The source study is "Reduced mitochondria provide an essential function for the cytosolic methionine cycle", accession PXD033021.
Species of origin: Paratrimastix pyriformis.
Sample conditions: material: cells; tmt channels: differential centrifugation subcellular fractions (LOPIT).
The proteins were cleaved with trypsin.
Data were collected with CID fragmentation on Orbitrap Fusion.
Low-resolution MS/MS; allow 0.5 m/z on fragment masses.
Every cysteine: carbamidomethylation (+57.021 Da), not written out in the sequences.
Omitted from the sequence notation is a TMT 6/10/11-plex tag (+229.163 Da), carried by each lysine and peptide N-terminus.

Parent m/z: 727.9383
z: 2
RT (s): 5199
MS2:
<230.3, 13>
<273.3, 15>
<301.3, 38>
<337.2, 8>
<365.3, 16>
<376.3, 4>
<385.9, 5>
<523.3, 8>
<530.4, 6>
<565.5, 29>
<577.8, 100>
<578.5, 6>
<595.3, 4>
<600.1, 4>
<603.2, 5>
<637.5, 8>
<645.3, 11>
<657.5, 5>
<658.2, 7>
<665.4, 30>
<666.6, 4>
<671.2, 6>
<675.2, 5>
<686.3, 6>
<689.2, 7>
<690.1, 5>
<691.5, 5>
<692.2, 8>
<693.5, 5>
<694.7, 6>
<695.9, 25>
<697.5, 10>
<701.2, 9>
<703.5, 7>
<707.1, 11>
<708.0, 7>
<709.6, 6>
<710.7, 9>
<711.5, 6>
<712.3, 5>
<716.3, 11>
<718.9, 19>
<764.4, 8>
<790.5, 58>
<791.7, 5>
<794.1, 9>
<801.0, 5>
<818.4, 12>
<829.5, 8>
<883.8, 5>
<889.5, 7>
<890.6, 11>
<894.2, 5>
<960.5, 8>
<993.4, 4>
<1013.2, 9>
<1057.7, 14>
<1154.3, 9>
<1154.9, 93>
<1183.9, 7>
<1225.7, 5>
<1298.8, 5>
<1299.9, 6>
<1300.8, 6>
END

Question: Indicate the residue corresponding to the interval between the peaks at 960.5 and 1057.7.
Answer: Observed 97.2, residue mass 97.1, matched to proline (P).

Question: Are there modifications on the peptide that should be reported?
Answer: No, there is none to report.

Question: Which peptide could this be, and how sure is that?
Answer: APPAVPGAPPVPR, probability 99%

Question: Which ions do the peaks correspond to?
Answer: 273.3 [a1], 301.3 [b1], 565.5 [y5], 577.8 [y12++], 637.5 [a5], 665.4 [b5], 693.5 [y7], 718.9 [precursor-H2O++], 790.5 [y8], 889.5 [y9], 890.6 [b8], 960.5 [y10], 1057.7 [y11], 1154.9 [y12], 1183.9 [b11]

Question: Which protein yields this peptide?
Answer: Cell wall regulatory locus protein (PAPYR_3051, A0ABQ8UNN9), residues 849 to 861.